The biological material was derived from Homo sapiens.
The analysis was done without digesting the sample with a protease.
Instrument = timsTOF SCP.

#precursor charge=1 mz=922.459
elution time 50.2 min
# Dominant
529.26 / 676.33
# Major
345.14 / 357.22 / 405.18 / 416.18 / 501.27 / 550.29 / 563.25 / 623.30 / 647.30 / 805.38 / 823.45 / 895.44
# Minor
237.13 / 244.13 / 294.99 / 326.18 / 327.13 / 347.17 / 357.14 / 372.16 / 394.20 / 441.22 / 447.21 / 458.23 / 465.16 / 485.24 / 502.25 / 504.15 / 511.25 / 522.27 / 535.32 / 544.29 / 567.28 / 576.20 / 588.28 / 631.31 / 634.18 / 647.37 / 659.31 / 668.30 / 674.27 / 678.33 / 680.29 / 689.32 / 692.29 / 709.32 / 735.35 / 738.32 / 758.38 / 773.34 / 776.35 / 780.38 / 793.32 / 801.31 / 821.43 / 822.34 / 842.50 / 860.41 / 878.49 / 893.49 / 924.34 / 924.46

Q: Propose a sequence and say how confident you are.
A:
* AIDTGAFEV, very high

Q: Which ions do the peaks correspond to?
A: 529.26 is b6, 676.33 is b7, 345.14 is int. DTGA, 805.38 is b8, 405.18 is int. GAFE, 501.27 is a6, 623.30 is y6, 458.23 is b5, 511.25 is b6-H2O, 522.27 is y5, 447.21 is y4-H2O, 394.20 is y3, 738.32 is y7

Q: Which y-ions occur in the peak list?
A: y3, y5, y6 and y7.

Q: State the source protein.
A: E3 ubiquitin-protein ligase HECTD1 (HECTD1, Q9ULT8), residues 381 to 389.